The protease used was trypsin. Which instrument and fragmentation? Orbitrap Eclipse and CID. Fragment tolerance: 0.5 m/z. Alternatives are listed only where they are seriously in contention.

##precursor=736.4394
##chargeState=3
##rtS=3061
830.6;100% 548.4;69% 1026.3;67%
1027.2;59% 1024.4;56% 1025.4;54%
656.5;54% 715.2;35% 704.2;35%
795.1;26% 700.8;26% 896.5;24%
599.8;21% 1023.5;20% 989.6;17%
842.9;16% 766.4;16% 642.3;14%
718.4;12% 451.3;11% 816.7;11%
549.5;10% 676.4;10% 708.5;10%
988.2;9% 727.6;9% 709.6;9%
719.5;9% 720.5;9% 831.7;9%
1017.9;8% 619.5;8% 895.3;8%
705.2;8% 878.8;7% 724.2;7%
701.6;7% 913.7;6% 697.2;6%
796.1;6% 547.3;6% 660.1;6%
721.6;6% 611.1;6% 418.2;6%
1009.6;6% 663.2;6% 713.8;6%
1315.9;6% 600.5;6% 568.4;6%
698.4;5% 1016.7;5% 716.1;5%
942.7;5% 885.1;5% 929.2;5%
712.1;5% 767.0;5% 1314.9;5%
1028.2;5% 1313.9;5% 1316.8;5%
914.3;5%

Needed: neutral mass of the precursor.
2206.296 Da, where the mass equals 3 times (m/z − 1.00728).

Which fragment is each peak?
418.2 is b1; 451.3 is y1; 548.4 is y2; 549.5 is y2 isotope; 599.8 is b5^2; 619.5 is y3; 656.5 is b6^2; 676.4 is y4; 766.4 is b8^2; 795.1 is b9^2; 830.6 is b10^2; 896.5 is y6; 1009.6 is y7

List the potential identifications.
1. [TMTpro]-LK[TMTpro]STC[Carbamidomethyl]IYGGAPK[TMTpro] - almost certain, 99%